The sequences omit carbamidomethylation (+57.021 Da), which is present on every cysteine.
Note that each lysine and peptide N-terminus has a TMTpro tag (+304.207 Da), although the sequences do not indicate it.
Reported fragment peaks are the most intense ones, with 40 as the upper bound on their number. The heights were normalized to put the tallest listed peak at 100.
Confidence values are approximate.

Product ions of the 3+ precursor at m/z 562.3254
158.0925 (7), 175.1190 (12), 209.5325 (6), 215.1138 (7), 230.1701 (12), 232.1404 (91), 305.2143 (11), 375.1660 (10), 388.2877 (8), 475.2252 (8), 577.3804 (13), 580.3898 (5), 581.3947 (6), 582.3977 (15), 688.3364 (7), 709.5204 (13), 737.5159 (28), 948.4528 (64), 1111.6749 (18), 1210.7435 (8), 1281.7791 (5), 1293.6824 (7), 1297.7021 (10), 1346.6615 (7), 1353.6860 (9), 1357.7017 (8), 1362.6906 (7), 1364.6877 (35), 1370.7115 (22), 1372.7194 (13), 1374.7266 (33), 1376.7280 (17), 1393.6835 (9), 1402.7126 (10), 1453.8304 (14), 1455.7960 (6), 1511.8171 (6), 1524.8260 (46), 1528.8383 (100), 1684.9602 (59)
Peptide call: KPYNVAGDGR (0.99)
PTMs: only the fixed ones; Calculated monoisotopic mass: 1683.9553 Da; Backbone bonds with an ion: 7 of 9; Protein: Titin (TTN, A0A9F5I8Y1); Precursor neutral mass: 1683.954 Da; Order not shown by the fragments: P2-Y3, G7-D8
Peak labels: 158.0925 (y1-NH3) | 175.1190 (y1) | 215.1138 (y2-NH3) | 232.1404 (y2) | 305.2143 (intact tag) | 375.1660 (internal-PYN) | 475.2252 (y5) | 688.3364 (y7) | 709.5204 (a1) | 737.5159 (b1) | 948.4528 (y9) | 1111.6749 (b4) | 1210.7435 (b5) | 1281.7791 (b6) | 1453.8304 (b8) | 1684.9602 (precursor)

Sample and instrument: Sample source (organism): Python bivittatus. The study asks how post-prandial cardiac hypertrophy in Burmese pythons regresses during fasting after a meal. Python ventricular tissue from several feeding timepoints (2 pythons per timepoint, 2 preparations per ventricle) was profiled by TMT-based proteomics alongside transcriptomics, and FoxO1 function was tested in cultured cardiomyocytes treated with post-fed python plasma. The protein sample was treated with trypsin for digestion. MS instrument: Q Exactive HF-X. Peaks come from MaxQuant's processed lists, in which most multiply charged fragments are given as 1+.